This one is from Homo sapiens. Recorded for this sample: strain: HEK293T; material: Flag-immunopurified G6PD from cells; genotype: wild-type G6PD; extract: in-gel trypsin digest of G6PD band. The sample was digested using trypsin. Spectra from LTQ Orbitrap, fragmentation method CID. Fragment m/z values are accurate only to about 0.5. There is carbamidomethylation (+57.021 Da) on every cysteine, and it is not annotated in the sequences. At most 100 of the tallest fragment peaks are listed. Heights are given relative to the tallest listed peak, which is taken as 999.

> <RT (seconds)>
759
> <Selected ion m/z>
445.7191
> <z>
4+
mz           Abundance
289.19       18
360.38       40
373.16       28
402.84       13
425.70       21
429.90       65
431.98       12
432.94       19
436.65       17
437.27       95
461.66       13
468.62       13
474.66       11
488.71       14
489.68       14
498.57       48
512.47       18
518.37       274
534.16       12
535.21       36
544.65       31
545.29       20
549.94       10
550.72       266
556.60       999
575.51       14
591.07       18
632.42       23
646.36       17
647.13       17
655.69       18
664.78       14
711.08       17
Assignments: y3 = 360.38; y9^2+ = 498.57; b9^2+ = 518.37; y15-H2O^3+ or y15-NH3^3+ = 550.72; y15^3+ = 556.60; y6 = 632.42
ID: LNSHM[+15.9949]N[+0.9840]ALHLGSQANR, probability 0.65; or LN[+0.9840]SHM[+15.9949]NALHLGSQANR, probability 0.25
These differ only in where the modification sits.
Source protein: Glucose-6-phosphate 1-dehydrogenase (G6PD, P11413)
Protein positions: 121-136
Neutral mass: 1778.847 Da